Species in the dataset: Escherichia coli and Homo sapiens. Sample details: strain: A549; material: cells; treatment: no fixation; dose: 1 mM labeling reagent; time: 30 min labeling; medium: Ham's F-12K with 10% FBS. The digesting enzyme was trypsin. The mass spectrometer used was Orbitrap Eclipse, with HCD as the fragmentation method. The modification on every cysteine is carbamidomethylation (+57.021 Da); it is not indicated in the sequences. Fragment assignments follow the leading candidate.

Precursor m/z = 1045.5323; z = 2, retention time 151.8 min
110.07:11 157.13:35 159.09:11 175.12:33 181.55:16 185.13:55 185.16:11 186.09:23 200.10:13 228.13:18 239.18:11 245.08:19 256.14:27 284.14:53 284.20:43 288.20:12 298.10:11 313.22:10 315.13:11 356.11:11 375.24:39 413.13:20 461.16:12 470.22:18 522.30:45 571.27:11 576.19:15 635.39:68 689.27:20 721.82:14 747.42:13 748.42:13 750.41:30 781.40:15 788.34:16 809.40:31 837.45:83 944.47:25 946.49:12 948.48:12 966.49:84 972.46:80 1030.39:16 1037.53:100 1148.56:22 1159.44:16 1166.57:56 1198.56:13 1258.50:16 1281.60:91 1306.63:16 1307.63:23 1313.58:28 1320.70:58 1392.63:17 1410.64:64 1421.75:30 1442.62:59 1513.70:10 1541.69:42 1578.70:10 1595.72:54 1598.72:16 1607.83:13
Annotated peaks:
y11 1320.70
y12 +T 1421.75
y13 +W 1607.83
b2 +AQ 200.10
b16++ 944.47
y1-H2O 185.13
y2-H2O 284.20
Imm-W 159.09
Sequence: AQPWWTPKETGYTELVK[Propionyl] (0.40)